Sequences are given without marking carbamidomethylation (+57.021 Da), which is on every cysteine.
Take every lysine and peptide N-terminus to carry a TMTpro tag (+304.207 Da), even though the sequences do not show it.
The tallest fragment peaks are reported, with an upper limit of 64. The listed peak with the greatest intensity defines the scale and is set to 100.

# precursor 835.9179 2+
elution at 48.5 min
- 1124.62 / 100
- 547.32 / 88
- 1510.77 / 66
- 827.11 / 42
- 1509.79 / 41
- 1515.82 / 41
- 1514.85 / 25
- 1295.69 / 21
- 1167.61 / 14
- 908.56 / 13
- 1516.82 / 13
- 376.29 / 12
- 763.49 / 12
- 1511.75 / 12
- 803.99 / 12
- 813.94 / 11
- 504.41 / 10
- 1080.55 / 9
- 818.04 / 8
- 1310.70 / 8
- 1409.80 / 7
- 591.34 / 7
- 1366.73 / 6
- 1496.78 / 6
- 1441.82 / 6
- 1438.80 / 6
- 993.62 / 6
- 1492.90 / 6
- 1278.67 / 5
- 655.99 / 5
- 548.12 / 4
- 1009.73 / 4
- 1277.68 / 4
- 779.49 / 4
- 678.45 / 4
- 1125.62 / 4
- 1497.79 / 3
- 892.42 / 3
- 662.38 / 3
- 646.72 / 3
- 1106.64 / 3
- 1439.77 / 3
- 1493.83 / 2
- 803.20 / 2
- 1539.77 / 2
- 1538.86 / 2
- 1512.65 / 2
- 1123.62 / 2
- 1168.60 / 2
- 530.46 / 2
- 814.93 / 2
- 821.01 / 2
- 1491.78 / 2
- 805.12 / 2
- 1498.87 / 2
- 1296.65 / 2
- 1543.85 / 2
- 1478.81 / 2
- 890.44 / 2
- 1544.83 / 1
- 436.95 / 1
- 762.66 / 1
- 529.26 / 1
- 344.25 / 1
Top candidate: AQSSTETDWVSR
Estimated confidence: near certain, 99%
Modifications: only the fixed ones; Share of listed intensity explained: 57%; Bonds covered: 11 of 11; Taxon: Streptomyces venezuelae; Order not fixed by the main ion series: none
What each peak is: 376.29 is b1 | 504.41 is b2 | 547.32 is y4 | 591.34 is b3 | 662.38 is y5 | 678.45 is b4 | 763.49 is y6 | 779.49 is b5 | 827.11 is p-H2O(2+) | 892.42 is y7 | 908.56 is b6 | 993.62 is y8 | 1009.73 is b7 | 1080.55 is y9 | 1106.64 is b8-H2O | 1124.62 is b8 | 1125.62 is b8 iso1 | 1167.61 is y10 | 1168.60 is y10 iso1 | 1277.68 is y11-H2O | 1278.67 is y11-NH3 | 1295.69 is y11 | 1296.65 is y11 iso1 | 1310.70 is b9 | 1409.80 is b10 | 1478.81 is b11-H2O | 1496.78 is b11 | 1497.79 is b11 iso1

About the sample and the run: The sample material stems from Streptomyces venezuelae. Conditions of this sample: strain: NRRL B-65442; material: mycelium from agar colonies; time: 5 days; mixed channels: wild type and mtrA deletion, each on MYM agar and R2YE agar; genome: NZ_CP018074.1. The proteins had been digested by trypsin. Tandem mass spectra were obtained on Orbitrap Eclipse by means of CID fragmentation. The fragment scans are low resolution (about ±0.5 m/z).